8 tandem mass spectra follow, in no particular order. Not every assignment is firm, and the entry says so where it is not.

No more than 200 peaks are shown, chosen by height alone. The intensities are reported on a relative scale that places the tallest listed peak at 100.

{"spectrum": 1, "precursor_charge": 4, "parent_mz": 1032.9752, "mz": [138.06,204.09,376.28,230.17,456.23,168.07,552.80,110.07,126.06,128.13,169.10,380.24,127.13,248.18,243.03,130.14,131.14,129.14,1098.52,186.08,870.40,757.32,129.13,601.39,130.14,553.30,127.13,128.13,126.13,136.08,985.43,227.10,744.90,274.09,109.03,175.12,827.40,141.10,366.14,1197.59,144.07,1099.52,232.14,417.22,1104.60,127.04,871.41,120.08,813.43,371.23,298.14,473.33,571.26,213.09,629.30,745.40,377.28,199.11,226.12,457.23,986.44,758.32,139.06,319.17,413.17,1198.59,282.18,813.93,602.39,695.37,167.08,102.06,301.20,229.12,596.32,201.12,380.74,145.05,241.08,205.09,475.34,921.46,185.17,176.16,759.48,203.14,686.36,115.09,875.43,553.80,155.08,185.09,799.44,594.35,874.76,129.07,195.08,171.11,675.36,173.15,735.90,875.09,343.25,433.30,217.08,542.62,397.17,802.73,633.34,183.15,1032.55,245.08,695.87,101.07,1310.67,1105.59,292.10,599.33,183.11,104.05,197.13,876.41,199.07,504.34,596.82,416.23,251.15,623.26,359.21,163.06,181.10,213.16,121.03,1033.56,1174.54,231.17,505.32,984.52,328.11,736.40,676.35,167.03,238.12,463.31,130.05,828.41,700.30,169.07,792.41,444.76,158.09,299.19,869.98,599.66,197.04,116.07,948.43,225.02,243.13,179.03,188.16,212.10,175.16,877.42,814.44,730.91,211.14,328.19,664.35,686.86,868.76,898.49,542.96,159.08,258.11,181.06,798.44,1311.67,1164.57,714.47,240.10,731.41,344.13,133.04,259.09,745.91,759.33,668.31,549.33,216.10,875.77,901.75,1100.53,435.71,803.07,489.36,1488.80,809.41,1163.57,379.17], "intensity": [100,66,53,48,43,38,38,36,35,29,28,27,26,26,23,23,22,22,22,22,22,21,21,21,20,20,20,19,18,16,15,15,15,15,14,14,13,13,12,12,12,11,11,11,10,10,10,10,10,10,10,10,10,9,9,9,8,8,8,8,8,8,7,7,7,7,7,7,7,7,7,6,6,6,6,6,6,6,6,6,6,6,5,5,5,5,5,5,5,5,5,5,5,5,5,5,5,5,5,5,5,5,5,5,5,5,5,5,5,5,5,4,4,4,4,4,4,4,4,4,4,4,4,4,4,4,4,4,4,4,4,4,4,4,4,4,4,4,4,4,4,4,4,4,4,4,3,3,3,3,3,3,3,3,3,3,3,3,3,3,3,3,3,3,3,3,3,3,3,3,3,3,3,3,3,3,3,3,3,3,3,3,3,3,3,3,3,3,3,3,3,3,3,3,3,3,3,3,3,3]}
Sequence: unknown

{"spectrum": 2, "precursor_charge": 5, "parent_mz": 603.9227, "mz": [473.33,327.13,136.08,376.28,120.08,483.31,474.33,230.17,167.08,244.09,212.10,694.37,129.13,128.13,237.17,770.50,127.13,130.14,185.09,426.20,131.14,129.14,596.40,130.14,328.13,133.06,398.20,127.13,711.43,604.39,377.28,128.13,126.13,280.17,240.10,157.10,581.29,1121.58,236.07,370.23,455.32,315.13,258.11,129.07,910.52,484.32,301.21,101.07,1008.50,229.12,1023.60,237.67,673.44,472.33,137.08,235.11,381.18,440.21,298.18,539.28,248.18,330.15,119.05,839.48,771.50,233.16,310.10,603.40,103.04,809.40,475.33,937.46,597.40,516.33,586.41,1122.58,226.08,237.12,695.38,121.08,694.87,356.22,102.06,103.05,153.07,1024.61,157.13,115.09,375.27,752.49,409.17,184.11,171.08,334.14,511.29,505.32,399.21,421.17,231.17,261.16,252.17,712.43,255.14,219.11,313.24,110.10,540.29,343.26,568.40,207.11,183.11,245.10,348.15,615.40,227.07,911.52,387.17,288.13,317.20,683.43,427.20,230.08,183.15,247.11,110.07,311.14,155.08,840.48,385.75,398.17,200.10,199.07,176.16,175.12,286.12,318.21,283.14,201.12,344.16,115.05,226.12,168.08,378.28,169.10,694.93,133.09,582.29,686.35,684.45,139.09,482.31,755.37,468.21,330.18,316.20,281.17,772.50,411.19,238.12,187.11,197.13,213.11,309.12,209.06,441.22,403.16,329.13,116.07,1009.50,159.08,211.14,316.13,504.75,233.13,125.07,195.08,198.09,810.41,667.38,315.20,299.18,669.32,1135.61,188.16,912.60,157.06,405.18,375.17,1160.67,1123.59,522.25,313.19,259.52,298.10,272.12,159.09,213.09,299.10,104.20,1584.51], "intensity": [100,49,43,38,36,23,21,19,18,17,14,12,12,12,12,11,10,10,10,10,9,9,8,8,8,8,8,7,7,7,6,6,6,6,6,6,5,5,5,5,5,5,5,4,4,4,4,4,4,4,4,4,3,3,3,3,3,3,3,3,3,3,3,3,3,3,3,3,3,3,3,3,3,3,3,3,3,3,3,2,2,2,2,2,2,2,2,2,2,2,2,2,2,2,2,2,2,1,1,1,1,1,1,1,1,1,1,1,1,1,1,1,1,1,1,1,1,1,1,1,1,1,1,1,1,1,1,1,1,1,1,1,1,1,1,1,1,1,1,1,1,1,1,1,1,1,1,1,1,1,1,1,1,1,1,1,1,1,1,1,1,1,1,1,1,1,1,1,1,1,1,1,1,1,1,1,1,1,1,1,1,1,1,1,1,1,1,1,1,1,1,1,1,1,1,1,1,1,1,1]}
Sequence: [TMT6plex]-AS[Phospho]LLDQALPNDVLFSSTYPSLPK[TMT6plex] via the M+1 peak, fairly confident; or [TMT6plex]-AS[Phospho]LLDQALPN[Deamidated]DVLFSSTYPSLPK[TMT6plex], doubtful
PTMs: a TMT 6/10/11-plex tag on the N-terminus, phosphorylation on S2 and a TMT 6/10/11-plex tag on K23
Peaks accounted for (top candidate): Imm-Q 101.07 | Imm-F 120.08 | Imm-F 13C 121.08 | reporter ion 126.13 | reporter ion 127.13 | reporter ion 127.13 | reporter ion 128.13 | reporter ion 128.13 | reporter ion 129.13 | reporter ion 129.14 | reporter ion 130.14 | reporter ion 130.14 | reporter ion 131.14 | Imm-Y 136.08 | Imm-Y 13C 137.08 | int PS-CO 157.10 | int PS-H2O 167.08 | int PS-H2O 13C 168.08 | int SL-H2O 183.11 | int LP-CO 183.15 | int PN-CO 184.11 | int PS 185.09 | int QA 200.10 | int SL 201.12 | int FS-CO 207.11 | int LP 211.14 | int PN 212.10 | int PN 13C 213.11 | int LD 229.12 | int ND 230.08 | cleaved tag 230.17 | cleaved tag 13C 231.17 | int LF-CO 233.16 | int FS 235.11 | y2++ 237.17 | y2++ 13C 237.67 | int DQ 244.09 | int DQ 13C 245.10 | int LF 261.16 | int PSL-H2O 280.17 | int PSL-H2O 13C 281.17 | int PSL 298.18 | int PSL 13C 299.18 | b1 301.21 | int QAL 313.19 | int DQA 315.13 | int DQA 13C 316.13 | int PND 327.13 | int PND 13C 328.13 | int PND 13C2 329.13 | int YPS-H2O 330.15 | int YPS 348.15 | b2-H3PO4 370.23 | y1 376.28 | y1 13C 377.28 | y1 13C2 378.28 | y5++ 385.75 | int PNDV 426.20 | int PNDV 13C 427.20 | a2 440.21 | a2 13C 441.22 | y2-H2O 455.32 | b2 468.21 | y2 473.33 | y2 13C 474.33 | y2 13C2 475.33 | b3-H3PO4 483.31 | b3-H3PO4 13C 484.32 | int PNDVL 539.28 | int PNDVL 13C 540.29 | y3-H2O 568.40 | b3 581.29 | b3 13C 582.29 | y3 586.41 | b4-H3PO4 596.40 | b4-H3PO4 13C 597.40 | y4 673.44 | int PNDVLF 686.35 | b4 694.37 | b4 13C 695.38 | b5-H3PO4 711.43 | b5-H3PO4 13C 712.43 | y5-H2O 752.49 | y5 770.50 | y5 13C 771.50 | y5 13C2 772.50 | b5 809.40 | b5 13C 810.41 | b6-H3PO4 839.48 | b6-H3PO4 13C 840.48 | b7-H3PO4 910.52 | b7-H3PO4 13C 911.52 | b6 937.46 | b7 1008.50 | b7 13C 1009.50 | b8-H3PO4 1023.60 | b8-H3PO4 13C 1024.61 | b8 1121.58 | b8 13C 1122.58 | b8 13C2 1123.59

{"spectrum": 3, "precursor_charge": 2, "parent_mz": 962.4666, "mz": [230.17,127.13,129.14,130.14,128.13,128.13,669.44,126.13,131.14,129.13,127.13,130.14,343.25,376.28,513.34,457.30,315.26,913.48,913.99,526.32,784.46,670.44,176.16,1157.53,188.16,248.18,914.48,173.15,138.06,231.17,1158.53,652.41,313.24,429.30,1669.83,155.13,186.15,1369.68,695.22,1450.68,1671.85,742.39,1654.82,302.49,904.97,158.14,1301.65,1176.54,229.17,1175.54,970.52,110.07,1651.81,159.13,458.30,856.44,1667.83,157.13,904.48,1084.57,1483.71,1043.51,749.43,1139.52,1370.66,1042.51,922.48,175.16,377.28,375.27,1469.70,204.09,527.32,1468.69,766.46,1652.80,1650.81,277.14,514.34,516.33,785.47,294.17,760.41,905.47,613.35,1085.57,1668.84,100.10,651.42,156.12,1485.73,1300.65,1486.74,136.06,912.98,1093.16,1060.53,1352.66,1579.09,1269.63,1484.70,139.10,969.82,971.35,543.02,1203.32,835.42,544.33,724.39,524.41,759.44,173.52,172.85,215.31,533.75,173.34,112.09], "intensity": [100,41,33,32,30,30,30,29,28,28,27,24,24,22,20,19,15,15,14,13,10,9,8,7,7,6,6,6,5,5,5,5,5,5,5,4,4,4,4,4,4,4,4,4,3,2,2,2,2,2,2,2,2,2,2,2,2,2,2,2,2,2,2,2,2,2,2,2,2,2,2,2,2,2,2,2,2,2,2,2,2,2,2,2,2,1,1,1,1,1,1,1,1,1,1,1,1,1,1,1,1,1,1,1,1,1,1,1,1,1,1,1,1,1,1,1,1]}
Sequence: [TMT6plex]-LNS[Phospho]SENGEDRHK[TMT6plex], leaning; or [TMT6plex]-LNSS[Phospho]ENGEDRHK[TMT6plex], doubtful
Peaks accounted for (top candidate): Imm-H 110.07 | Imm-R-NH3 112.09 | reporter ion 126.13 | reporter ion 127.13 | reporter ion 127.13 | reporter ion 128.13 | reporter ion 128.13 | reporter ion 129.13 | reporter ion 129.14 | reporter ion 130.14 | reporter ion 130.14 | reporter ion 131.14 | cleaved tag 230.17 | cleaved tag 13C 231.17 | int RH 294.17 | a1 315.26 | b1 343.25 | y1 376.28 | y1 13C 377.28 | a2 429.30 | b2 457.30 | b2 13C 458.30 | y2 513.34 | y2 13C 514.34 | b3-H3PO4 526.32 | b3-H3PO4 13C 527.32 | b4-H3PO4 613.35 | y3-H2O 651.42 | y3-NH3 652.41 | y3 669.44 | y3 13C 670.44 | b5-H3PO4 742.39 | y4-H2O 766.46 | y4 784.46 | y4 13C 785.47 | b6-H3PO4 856.44 | y6 970.52 | b8-H3PO4 1042.51 | b8-H3PO4 13C 1043.51 | y7 1084.57 | y7 13C 1085.57 | b9-H3PO4 1157.53 | b9-H3PO4 13C 1158.53 | y9 1300.65 | y10-H3PO4 1369.68 | y10-H3PO4 13C 1370.66 | b11-H3PO4 1450.68 | y11-H3PO4 1483.71 | y11-H3PO4 13C 1484.70 | y11-H3PO4 13C2 1485.73 | y11-H3PO4 13C3 1486.74

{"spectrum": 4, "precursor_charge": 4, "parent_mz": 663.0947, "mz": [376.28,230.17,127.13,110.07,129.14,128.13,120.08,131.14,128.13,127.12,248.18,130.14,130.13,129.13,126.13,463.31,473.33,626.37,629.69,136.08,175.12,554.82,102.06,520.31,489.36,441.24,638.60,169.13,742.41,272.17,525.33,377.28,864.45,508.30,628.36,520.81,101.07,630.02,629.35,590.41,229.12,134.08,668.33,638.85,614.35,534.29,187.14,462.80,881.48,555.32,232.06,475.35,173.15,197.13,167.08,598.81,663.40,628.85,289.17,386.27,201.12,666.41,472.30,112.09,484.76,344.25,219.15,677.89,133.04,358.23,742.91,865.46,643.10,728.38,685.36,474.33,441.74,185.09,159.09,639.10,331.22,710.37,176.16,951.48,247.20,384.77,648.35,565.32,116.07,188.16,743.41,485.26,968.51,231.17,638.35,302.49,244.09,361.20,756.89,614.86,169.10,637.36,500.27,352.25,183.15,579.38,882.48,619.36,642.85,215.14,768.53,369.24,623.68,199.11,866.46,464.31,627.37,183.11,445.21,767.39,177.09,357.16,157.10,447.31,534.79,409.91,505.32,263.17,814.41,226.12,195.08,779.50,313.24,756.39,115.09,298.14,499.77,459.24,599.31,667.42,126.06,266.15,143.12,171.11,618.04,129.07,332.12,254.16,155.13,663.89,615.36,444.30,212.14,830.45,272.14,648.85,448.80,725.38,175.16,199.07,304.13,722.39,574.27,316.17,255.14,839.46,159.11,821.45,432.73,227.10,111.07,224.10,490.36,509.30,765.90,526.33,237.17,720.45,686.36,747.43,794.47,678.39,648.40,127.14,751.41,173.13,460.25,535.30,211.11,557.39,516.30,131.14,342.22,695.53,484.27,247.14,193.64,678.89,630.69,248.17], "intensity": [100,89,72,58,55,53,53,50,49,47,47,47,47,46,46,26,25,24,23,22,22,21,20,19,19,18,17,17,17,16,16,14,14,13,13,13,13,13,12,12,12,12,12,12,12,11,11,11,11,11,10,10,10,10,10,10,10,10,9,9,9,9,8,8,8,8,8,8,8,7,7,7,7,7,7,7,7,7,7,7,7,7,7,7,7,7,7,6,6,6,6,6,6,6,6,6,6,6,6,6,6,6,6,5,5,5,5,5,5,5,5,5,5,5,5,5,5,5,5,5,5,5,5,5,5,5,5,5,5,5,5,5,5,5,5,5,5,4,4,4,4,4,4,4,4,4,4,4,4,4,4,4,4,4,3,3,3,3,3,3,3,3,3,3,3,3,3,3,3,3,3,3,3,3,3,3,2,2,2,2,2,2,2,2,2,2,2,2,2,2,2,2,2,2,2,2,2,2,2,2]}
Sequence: [TMT6plex]-RPLSIQDS[Phospho]FVEVSPVC[Carbamidomethyl]PRPR via the M+1 peak, confident
PTMs: a TMT 6/10/11-plex tag on the N-terminus, phosphorylation on S8 and carbamidomethylation on C16
Peaks accounted for: Imm-Q 101.07 | Imm-E 102.06 | Imm-R-NH3 112.09 | Imm-F 120.08 | reporter ion 126.13 | reporter ion 127.12 | reporter ion 127.13 | reporter ion 127.14 | reporter ion 128.13 | reporter ion 128.13 | reporter ion 129.13 | reporter ion 129.14 | reporter ion 130.13 | reporter ion 130.14 | reporter ion 131.14 | reporter ion 131.14 | Imm-C(cam) 133.04 | y1 175.12 | b1++ 193.64 | cleaved tag 230.17 | cleaved tag 13C 231.17 | y2-H2O 254.16 | y2-NH3 255.14 | y4++ 263.17 | y2 272.17 | b4++ 342.22 | int PVC[Carbamidomethyl] 357.16 | b1 386.27 | y7-NH3++ 432.73 | y7++ 441.24 | y7++ 13C 441.74 | b6++ 462.80 | y8++ 484.76 | y8++ 13C 485.26 | y4-NH3 508.30 | y4-NH3 13C 509.30 | b7++ 520.31 | b7++ 13C 520.81 | y4 525.33 | y4 13C 526.33 | y9++ 534.29 | y9++ 13C 534.79 | y9++ 13C2 535.30 | b8-H3PO4++ 554.82 | b8-H3PO4++ 13C 555.32 | b3-NH3 579.38 | y10++ 598.81 | y10++ 13C 599.31 | b9-H3PO4++ 628.36 | b9-H3PO4++ 13C 628.85 | b9-H3PO4++ 13C2 629.35 | parent-H3PO4++++ 638.35 | parent-H3PO4++++ 13C 638.60 | parent-H3PO4++++ 13C2 638.85 | parent-H3PO4++++ 13C3 639.10 | y11++ 648.35 | y11++ 13C 648.85 | b4-NH3 666.41 | b4-NH3 13C 667.42 | y5-NH3 668.33 | b10-H3PO4++ 677.89 | b10-H3PO4++ 13C 678.39 | b10-H3PO4++ 13C2 678.89 | y5 685.36 | y5 13C 686.36 | b11-H3PO4++ 742.41 | b11-H3PO4++ 13C 742.91 | b11-H3PO4++ 13C2 743.41 | y13-H3PO4++ 756.39 | y13-H3PO4++ 13C 756.89 | y6-NH3 767.39 | b5-NH3 779.50 | y7-NH3 864.45 | y7-NH3 13C 865.46 | y7-NH3 13C2 866.46 | y7 881.48 | y7 13C 882.48 | y8-NH3 951.48 | y8 968.51

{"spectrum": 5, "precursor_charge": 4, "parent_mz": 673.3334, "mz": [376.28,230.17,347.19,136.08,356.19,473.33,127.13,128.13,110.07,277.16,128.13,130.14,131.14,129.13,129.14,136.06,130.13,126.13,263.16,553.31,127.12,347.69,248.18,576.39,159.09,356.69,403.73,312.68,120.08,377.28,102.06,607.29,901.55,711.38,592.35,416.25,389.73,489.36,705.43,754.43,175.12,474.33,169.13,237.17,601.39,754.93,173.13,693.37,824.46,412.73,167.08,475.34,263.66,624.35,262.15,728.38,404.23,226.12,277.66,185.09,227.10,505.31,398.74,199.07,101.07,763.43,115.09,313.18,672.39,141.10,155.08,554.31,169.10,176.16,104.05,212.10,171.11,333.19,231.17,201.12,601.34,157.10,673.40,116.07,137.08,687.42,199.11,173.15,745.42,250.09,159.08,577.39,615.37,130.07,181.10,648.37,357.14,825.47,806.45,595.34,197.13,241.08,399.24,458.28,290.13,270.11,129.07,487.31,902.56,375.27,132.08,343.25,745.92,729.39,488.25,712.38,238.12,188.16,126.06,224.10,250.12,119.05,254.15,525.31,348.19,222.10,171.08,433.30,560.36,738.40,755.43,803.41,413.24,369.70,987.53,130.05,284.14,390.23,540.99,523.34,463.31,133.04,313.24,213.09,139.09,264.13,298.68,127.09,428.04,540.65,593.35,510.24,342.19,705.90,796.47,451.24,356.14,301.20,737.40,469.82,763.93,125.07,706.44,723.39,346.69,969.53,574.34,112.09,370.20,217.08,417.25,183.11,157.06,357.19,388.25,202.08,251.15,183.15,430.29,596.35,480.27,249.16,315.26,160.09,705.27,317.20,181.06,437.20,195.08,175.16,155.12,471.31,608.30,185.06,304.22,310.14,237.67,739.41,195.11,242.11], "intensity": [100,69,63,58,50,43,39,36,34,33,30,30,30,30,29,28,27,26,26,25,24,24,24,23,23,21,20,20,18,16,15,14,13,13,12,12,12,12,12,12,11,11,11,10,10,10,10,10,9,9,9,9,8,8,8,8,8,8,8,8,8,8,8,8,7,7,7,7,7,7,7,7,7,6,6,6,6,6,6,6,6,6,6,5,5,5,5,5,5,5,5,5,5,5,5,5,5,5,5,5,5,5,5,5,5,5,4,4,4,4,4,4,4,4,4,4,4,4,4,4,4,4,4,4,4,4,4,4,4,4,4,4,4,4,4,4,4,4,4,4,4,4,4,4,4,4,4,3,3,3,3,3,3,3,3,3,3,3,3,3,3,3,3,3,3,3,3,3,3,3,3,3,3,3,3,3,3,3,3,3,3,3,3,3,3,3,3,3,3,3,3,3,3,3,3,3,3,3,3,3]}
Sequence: [TMT6plex]-WHASLYPASGRS[Phospho]S[Phospho]PVESLK[TMT6plex], leaning; or [TMT6plex]-WHASLYPAS[Phospho]GRSS[Phospho]PVESLK[TMT6plex], doubtful; or [TMT6plex]-WHASLYPAS[Phospho]GRS[Phospho]SPVESLK[TMT6plex], doubtful; or [TMT6plex]-WHASLY[Phospho]PASGRSS[Phospho]PVESLK[TMT6plex], doubtful
Peaks accounted for (top candidate): Imm-E 102.06 | Imm-H 110.07 | Imm-R-NH3 112.09 | reporter ion 126.13 | reporter ion 127.12 | reporter ion 127.13 | reporter ion 128.13 | reporter ion 128.13 | reporter ion 129.13 | reporter ion 129.14 | reporter ion 130.13 | reporter ion 130.14 | reporter ion 131.14 | Imm-Y 136.08 | Imm-Y 13C 137.08 | int PA-CO 141.10 | int AS 159.08 | Imm-W 159.09 | Imm-W 13C 160.09 | int PA 169.10 | int PV-CO 169.13 | int SL-CO 173.13 | int SL-H2O 183.11 | int PV 197.13 | int ES-H2O 199.07 | int SL 201.12 | int ES 217.08 | cleaved tag 230.17 | cleaved tag 13C 231.17 | b2++ 277.16 | b2++ 13C 277.66 | b3++ 312.68 | b3++ 13C 313.18 | b4-H2O++ 347.19 | b4-H2O++ 13C 347.69 | b4-H2O++ 13C2 348.19 | b4++ 356.19 | b4++ 13C 356.69 | b4++ 13C2 357.19 | y1 376.28 | y1 13C 377.28 | a1 388.25 | b5-H2O++ 403.73 | b5-H2O++ 13C 404.23 | b5++ 412.73 | b5++ 13C 413.24 | b1 416.25 | b1 13C 417.25 | y2 489.36 | a2 525.31 | b2 553.31 | b2 13C 554.31 | y3 576.39 | y3 13C 577.39 | b3 624.35 | y4-H2O 687.42 | b4-H2O 693.37 | y4 705.43 | y4 13C 706.44 | b4 711.38 | b4 13C 712.38 | a5 796.47 | y13-H3PO4++ 803.41 | b5-H2O 806.45 | b5 824.46 | b5 13C 825.47 | y6 901.55 | y6 13C 902.56 | b6 987.53

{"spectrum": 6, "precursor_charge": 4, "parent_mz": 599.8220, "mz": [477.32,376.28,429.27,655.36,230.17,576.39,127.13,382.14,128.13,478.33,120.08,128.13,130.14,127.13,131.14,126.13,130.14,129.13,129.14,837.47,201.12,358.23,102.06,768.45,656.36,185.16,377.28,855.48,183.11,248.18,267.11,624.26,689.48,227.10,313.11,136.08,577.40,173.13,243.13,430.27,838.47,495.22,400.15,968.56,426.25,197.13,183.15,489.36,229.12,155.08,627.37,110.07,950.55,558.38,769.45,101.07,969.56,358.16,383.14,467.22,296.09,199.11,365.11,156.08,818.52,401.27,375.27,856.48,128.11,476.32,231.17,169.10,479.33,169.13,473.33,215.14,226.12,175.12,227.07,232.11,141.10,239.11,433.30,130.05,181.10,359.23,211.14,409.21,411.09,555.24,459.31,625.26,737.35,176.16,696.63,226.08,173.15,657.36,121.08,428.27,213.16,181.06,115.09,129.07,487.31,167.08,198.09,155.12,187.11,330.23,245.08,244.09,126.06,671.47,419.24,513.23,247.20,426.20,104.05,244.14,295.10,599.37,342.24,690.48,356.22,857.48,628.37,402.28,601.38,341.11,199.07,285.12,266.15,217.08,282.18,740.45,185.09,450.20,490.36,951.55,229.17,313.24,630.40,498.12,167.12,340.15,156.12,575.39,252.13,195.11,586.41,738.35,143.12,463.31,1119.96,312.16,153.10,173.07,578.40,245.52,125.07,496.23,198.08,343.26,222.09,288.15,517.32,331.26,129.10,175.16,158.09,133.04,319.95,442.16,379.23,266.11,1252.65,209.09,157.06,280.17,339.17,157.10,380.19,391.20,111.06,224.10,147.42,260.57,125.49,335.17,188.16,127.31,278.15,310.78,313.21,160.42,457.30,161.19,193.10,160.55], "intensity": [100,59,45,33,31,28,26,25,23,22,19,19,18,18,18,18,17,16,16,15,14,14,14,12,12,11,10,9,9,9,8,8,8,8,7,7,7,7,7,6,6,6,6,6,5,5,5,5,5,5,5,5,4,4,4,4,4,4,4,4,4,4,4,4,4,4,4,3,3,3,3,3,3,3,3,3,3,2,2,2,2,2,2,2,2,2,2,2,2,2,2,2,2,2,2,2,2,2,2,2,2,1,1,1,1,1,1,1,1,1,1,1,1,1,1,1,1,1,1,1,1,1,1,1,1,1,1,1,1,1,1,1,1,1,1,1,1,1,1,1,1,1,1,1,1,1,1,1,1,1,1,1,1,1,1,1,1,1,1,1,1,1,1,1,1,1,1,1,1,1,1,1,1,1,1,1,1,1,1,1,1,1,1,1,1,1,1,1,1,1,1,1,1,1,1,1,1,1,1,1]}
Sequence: [TMT6plex]-QAPELSLSS[Phospho]QDLELVTK[TMT6plex], tentative; or [TMT6plex]-QAPELSLS[Phospho]SQDLELVTK[TMT6plex], doubtful; or [TMT6plex]-QAPELS[Phospho]LSSQDLELVTK[TMT6plex], doubtful
Peaks accounted for (top candidate): Imm-Q 101.07 | Imm-E 102.06 | reporter ion 126.13 | reporter ion 127.13 | reporter ion 127.13 | reporter ion 128.13 | reporter ion 128.13 | reporter ion 129.13 | reporter ion 129.14 | reporter ion 130.14 | reporter ion 130.14 | reporter ion 131.14 | int AP-CO 141.10 | int AP 169.10 | int LS-CO 173.13 | int LS-H2O 183.11 | int LV-CO 185.16 | int PE-CO 199.11 | int LS 201.12 | int PE-H2O 209.09 | int LV 213.16 | int EL-CO 215.14 | int PE 227.10 | int DL 229.12 | cleaved tag 230.17 | cleaved tag 13C 231.17 | int EL 243.13 | int QD 244.09 | int EL 13C 244.14 | int SLS 288.15 | a1 330.23 | int DLE-H2O 340.15 | int LEL 356.22 | int DLE 358.16 | b1 358.23 | b1 13C 359.23 | y1 376.28 | y1 13C 377.28 | a2 401.27 | a2 13C 402.28 | int S[Phospho]QD 411.09 | b2 429.27 | b2 13C 430.27 | y6-H2O++ 457.30 | y2-H2O 459.31 | y2 477.32 | y2 13C 478.33 | y2 13C2 479.33 | int SS[Phospho]QD 498.12 | y3-H2O 558.38 | y3 576.39 | y3 13C 577.40 | y3 13C2 578.40 | a4 627.37 | a4 13C 628.37 | b4 655.36 | b4 13C 656.36 | b4 13C2 657.36 | y4-H2O 671.47 | y4 689.48 | y4 13C 690.48 | a5 740.45 | b5 768.45 | b5 13C 769.45 | y5 818.52 | b6-H2O 837.47 | b6-H2O 13C 838.47 | b6 855.48 | b6 13C 856.48 | b6 13C2 857.48 | b7-H2O 950.55 | b7-H2O 13C 951.55 | b7 968.56 | b7 13C 969.56

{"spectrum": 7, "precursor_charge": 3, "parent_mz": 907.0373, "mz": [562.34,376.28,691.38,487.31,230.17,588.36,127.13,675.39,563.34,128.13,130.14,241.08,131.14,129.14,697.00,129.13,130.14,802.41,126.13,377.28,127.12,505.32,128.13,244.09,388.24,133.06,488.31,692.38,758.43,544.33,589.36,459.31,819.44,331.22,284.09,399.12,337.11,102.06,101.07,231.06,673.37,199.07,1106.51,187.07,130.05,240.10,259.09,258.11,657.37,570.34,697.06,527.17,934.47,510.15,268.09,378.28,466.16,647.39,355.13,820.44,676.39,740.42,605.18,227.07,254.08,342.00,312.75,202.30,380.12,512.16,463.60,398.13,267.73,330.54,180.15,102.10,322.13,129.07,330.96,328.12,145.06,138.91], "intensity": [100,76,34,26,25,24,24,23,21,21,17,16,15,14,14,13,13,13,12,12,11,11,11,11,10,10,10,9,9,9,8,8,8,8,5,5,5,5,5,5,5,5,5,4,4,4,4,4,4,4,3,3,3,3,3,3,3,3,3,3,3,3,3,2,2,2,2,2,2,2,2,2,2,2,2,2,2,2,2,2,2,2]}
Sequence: no confident match

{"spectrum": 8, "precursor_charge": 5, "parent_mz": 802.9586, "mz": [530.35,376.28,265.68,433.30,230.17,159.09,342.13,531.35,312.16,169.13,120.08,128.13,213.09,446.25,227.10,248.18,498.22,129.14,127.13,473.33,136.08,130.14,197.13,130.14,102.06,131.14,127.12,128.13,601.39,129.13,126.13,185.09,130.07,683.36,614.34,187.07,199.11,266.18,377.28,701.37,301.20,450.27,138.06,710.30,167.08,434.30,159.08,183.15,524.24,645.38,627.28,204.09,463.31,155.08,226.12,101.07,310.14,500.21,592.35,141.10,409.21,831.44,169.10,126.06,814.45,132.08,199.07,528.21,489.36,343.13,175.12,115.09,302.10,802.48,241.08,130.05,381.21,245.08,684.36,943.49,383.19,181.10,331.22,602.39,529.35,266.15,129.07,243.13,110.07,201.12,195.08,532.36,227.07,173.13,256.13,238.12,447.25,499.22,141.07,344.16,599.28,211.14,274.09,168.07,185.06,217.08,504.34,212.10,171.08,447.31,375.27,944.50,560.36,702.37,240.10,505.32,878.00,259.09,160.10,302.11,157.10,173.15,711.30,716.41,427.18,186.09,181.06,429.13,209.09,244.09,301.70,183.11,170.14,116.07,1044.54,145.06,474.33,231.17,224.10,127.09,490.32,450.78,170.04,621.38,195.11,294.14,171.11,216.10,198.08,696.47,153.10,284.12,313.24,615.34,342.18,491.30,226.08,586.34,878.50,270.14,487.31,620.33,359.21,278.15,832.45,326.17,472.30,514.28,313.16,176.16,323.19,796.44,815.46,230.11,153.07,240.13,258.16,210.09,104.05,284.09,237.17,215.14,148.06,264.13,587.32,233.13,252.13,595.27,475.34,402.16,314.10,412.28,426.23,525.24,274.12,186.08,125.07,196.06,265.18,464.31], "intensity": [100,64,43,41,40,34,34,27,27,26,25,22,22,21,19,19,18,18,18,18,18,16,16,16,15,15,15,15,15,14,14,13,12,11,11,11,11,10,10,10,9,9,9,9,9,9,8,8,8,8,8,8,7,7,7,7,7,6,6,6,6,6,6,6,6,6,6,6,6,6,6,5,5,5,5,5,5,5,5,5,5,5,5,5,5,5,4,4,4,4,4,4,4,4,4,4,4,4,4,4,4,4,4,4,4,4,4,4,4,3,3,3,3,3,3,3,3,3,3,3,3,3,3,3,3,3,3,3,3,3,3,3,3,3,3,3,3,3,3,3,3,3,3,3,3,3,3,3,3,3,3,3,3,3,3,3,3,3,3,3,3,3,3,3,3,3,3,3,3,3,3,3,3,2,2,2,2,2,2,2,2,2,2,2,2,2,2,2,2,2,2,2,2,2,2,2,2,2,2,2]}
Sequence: unassigned

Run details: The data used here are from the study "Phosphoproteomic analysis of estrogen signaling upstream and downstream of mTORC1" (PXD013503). The sample was taken from Homo sapiens. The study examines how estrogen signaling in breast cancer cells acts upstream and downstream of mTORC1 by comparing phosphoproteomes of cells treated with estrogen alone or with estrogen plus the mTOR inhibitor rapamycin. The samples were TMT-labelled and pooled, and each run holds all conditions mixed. Mass spectrometer: Q Exactive.